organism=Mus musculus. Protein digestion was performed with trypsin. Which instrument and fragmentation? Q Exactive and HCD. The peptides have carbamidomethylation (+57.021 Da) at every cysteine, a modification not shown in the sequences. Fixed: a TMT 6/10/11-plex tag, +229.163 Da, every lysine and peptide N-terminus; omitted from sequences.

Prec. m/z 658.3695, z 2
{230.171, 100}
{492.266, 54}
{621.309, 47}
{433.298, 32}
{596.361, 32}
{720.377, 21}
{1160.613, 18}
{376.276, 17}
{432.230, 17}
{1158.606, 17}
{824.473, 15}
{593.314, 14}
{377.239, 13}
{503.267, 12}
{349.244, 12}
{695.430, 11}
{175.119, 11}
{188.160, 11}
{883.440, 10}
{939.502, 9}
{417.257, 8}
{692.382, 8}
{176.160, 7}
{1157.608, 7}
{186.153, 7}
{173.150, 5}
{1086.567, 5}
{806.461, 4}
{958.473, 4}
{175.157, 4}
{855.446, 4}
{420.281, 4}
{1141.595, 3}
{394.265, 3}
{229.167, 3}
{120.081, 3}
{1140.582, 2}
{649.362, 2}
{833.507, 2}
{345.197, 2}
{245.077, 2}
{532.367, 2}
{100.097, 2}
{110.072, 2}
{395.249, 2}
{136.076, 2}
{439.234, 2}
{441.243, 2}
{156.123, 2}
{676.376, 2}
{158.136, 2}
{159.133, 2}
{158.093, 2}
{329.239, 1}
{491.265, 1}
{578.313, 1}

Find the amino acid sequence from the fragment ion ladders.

Precursor neutral mass is 1314.724 Da (m/z 658.3695, charge state 2+).

y series (read from the C-terminus; start 19.018, water plus a proton):
y1 376.276: +357.258 = K(+229.16)
y2 433.298: +57.022 = G
y3 596.361: +163.063 = Y
y4 695.430: +99.069 = V
y5 824.473: +129.043 = E
y6 939.502: +115.029 = D
From the last y ion to the whole peptide (MH+): 376.23 = F with the terminal +229.16

The b-ion series, read from the N-terminus, with a start of 1.007 (one proton):
b1 377.239: +376.232 = F with the terminal +229.16
b2 492.266: +115.027 = D
b3 621.309: +129.043 = E
b4 720.377: +99.068 = V
b5 883.440: +163.063 = Y
Delta mass, final b ion to full peptide (MH+ minus water): 414.28 = possibly G + K(+229.16)

Result: FDEVYGK, 1314.723 Da (calculated).

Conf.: confident
Identified fragments:
376.276 → y1 +K
433.298 → y2 +G
596.361 → y3 +Y
695.430 → y4 +V
824.473 → y5 +E
939.502 → y6 +D
377.239 → b1 +F
492.266 → b2 +D
621.309 → b3 +E
720.377 → b4 +V
883.440 → b5 +Y
806.461 → y5-H2O
349.244 → a1
593.314 → a3
692.382 → a4
855.446 → a5
649.362 → p-H2O++
245.077 → int(DE)
120.081 → imm. F
136.076 → imm. Y
230.171 → tag ion